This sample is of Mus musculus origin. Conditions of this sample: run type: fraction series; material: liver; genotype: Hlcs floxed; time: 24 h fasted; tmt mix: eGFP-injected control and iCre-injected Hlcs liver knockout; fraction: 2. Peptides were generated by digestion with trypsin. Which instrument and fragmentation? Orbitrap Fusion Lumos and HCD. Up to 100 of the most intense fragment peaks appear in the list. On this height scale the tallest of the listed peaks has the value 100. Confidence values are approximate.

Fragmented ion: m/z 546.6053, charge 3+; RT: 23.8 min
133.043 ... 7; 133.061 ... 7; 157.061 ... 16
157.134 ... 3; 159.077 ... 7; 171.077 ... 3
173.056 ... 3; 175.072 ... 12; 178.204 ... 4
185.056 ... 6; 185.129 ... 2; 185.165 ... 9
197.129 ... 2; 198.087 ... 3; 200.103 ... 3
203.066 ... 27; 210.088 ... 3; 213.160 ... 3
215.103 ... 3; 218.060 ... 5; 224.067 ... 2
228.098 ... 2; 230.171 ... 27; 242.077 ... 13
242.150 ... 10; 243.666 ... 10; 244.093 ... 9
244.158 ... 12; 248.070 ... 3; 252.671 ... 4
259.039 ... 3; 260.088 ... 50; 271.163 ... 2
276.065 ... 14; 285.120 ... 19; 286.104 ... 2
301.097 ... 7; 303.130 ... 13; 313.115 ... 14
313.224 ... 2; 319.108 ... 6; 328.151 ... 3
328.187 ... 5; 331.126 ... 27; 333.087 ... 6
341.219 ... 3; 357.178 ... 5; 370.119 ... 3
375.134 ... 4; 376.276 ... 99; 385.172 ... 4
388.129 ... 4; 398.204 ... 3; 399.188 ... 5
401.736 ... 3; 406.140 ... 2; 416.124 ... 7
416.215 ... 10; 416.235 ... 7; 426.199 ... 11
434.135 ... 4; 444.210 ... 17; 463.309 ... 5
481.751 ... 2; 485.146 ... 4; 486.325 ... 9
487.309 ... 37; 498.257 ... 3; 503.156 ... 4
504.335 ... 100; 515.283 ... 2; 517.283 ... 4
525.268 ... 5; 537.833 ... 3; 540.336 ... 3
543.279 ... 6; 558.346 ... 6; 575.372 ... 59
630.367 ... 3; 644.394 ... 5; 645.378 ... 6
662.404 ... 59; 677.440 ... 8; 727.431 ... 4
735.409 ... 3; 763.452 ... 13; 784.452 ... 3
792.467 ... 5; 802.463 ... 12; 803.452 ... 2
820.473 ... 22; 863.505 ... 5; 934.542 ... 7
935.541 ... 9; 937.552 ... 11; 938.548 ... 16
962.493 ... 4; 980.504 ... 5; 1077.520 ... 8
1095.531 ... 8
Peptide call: SDGALVDC[+57.0215]GTSAQK[+229.1629] (almost certain)
Mods: carbamidomethylation on C8 and a TMT 6/10/11-plex tag on K14; Chemical formula: C63[13C]4H113N18[15N]O26S; Precursor error: +0.7 ppm; Explained intensity: 79%; Bond coverage: 12 of 13; Source protein: Sepiapterin reductase (Spr, Q64105); Residues: 228-241; Organism: Mus musculus; Measured neutral mass: 1636.794 Da; Residues the ladder does not order: S1-D2
Ion assignments: y(2)+ (504.335); y(1)+ (376.276); y(4)+ (662.404); y(3)+ (575.372); b(3)+ (260.088); y(2)-NH3+ (487.309); intact tag (230.171); b(4)+ (331.126); b(2)+ (203.066); y(6)+ (820.473); b(5)+ (444.210); b(4)-H2O+ (313.115); internal DC[+57.0215] (276.065); b(3)-H2O+ (242.077); y(5)+ (763.452); a(4)+ (303.130); a(2)+ (175.072); y(2)-NH3++ (244.158); y(6)-H2O+ (802.463); b(5)-H2O+ (426.199); internal GAL (242.150); a(5)+ (416.215); y(2)-H2O+ (486.325); internal DGA (244.093); internal LV-CO (185.165); y(8)+ (1095.531); y(8)-H2O+ (1077.520); imm(C(cam)) (133.043); internal GT (159.077); internal C[+57.0215]GT-H2O (301.097); y(3)-NH3+ (558.346); internal DC[+57.0215]G (333.087); y(4)-NH3+ (645.378); b(6)+ (543.279); b(2)-H2O+ (185.056); internal C[+57.0215]GT (319.108); y(7)+ (980.504); b(6)-H2O+ (525.268); internal DGAL (357.178); internal C[+57.0215]G (218.060); internal LVD (328.187); y(4)-H2O+ (644.394); y(2)++ (252.671); y(7)-H2O+ (962.493); internal DC[+57.0215]GT (434.135); internal VDC[+57.0215] (375.134); internal DG (173.056); internal LV (213.160); internal AQ (200.103); internal DC[+57.0215]-CO (248.070); y(6)-H2O++ (401.736); internal VD (215.103); internal GALV (341.219); internal AL-CO (157.134); a(6)+ (515.283); y(7)-H2O++ (481.751); y(6)-NH3+ (803.452); internal C[+57.0215]GTS (406.140); internal AL (185.129)